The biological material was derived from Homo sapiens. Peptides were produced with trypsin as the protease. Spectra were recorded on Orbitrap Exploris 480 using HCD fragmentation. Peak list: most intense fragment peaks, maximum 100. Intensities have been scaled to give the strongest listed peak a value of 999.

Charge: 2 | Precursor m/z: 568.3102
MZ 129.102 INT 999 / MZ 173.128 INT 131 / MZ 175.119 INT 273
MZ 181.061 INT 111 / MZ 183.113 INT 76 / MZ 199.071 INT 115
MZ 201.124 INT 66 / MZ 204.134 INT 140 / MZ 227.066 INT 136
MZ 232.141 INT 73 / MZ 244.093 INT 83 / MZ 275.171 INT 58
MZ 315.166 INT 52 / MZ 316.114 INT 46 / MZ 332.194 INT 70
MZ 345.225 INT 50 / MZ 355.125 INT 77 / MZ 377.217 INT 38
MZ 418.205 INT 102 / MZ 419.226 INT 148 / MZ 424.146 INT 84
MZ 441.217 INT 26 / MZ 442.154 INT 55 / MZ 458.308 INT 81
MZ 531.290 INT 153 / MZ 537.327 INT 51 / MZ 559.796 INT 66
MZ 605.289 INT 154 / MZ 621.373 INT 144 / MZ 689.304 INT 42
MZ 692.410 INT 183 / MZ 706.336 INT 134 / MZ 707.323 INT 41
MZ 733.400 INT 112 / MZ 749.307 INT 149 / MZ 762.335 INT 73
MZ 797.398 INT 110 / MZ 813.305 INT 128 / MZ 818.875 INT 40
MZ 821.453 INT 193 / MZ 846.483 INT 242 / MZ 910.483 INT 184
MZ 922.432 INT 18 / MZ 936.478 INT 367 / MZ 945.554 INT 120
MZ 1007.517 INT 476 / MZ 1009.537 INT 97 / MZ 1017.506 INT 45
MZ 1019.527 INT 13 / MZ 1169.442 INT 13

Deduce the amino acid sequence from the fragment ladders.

A neutral mass of 1134.606 Da follows from the precursor at m/z 568.3102 with charge 2+.

y series, read from the C-terminus, starting from water plus a proton (19.018):
y1 175.119: +156.101 = R
y2 232.141: +57.022 = G
y3 345.225: +113.084 = L/I
y4 458.308: +113.083 = L/I
y5 621.373: +163.065 = Y
y6 692.410: +71.037 = A
y7 821.453: +129.043 = E
y8 936.478: +115.025 = D
y9 1007.517: +71.039 = A
Spacing between the final y ion and MH+: 128.10 = K

The peptide comes out as KADEAYLIGR, calculated mass 1134.603 Da. The steps do not tell L from I, so the letters chosen there are not shown by the ladders.

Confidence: confident
Fragment annotation: 175.119: y1, 183.113: b2-NH3, 232.141: y2, 315.166: b3, 316.114: internal ADE, 345.225: y3, 458.308: y4, 559.796: precursor-NH3²⁺, 621.373: y5, 692.410: y6, 821.453: y7, 936.478: y8, 1007.517: y9